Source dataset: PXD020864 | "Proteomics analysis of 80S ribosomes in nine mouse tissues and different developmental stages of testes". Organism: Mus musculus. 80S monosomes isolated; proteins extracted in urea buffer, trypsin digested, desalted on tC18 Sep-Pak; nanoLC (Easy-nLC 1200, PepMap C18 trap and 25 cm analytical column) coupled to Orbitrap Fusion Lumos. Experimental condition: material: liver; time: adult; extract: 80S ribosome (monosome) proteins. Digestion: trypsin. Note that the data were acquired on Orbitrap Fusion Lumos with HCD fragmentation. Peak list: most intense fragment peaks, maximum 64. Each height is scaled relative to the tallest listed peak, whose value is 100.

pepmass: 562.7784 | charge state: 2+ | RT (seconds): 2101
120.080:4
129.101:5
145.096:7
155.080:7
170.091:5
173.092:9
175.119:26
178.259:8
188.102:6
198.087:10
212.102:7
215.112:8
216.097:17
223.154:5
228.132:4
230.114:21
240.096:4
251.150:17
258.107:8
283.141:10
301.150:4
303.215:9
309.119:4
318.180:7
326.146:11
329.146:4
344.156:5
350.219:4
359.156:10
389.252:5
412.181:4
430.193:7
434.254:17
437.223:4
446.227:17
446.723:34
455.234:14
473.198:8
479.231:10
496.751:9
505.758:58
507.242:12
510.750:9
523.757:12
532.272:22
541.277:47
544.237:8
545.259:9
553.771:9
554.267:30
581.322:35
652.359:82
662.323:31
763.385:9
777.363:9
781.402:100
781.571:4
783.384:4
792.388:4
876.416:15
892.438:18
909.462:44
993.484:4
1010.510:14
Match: [Carbamyl]-ATQEAFMKR (prob. 90%)
PTMs: carbamylation on the N-terminus; Molecular formula: C47H77N15O15S; Theoretical neutral mass: 1123.5444 Da; Mass error: -1.9 ppm; Matched intensity: 68%; Backbone bonds with an ion: 8 of 8; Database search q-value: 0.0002; Protein match: Fructose-bisphosphate aldolase B (Aldob, Q91Y97); Protein's organism: Mus musculus; Neutral mass: 1123.542 Da; Order not shown by the fragments: none
Annotated peaks: 120.08 = immonium F; 175.12 = y1; 188.10 = a2; 198.09 = b2-H2O; 212.10 = int(TQ-H2O); 216.10 = b2; 230.11 = int(TQ); 240.10 = int(QE-H2O); 258.11 = int(QE); 303.22 = y2; 326.15 = b3-H2O; 329.15 = int(QEA); 344.16 = b3; 359.16 = int(TQE); 430.19 = int(TQEA); 434.25 = y3; 446.23 = y7-H2O²⁺; 446.72 = y7-NH3²⁺; 455.23 = y7²⁺; 473.20 = b4; 496.75 = y8-H2O²⁺; 505.76 = y8²⁺; 544.24 = b5; 553.77 = parent-H2O²⁺; 554.27 = parent-NH3²⁺; 581.32 = y4; 652.36 = y5; 763.39 = y6-H2O; 781.40 = y6; 892.44 = y7-NH3; 909.46 = y7; 993.48 = y8-NH3; 1010.51 = y8